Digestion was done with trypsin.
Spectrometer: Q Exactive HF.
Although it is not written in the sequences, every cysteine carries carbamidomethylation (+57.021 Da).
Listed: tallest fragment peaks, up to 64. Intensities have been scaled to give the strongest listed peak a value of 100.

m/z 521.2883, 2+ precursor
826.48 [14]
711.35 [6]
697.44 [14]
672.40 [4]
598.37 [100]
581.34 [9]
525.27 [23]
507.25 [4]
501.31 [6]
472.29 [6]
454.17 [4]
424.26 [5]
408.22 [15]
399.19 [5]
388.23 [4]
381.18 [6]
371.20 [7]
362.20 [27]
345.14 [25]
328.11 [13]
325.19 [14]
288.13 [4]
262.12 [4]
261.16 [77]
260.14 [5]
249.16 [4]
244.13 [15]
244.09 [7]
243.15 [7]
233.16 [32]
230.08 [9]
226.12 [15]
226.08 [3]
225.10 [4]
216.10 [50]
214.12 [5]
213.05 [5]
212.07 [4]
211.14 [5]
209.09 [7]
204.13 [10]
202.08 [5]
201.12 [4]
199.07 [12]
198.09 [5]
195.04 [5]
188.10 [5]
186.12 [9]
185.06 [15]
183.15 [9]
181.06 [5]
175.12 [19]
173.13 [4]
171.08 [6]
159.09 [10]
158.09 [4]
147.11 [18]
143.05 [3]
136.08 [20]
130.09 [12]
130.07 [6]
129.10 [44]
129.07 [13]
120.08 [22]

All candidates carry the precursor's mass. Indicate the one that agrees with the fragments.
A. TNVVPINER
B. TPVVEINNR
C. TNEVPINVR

Option C: TNEVPINVR.

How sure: 0.99
Ions assigned: {"y1": 175.12, "y3": 388.23, "y4": 501.31, "y5": 598.37, "y6": 697.44, "y7": 826.48, "b2": 216.10, "b3": 345.14, "y1-NH3": 158.09, "y3-NH3": 371.20, "y5-NH3": 581.34, "b2-H2O": 198.09, "b2-NH3": 199.07, "b3-NH3": 328.11, "a2": 188.10, "PIN internal": 325.19, "VPIN internal": 424.26}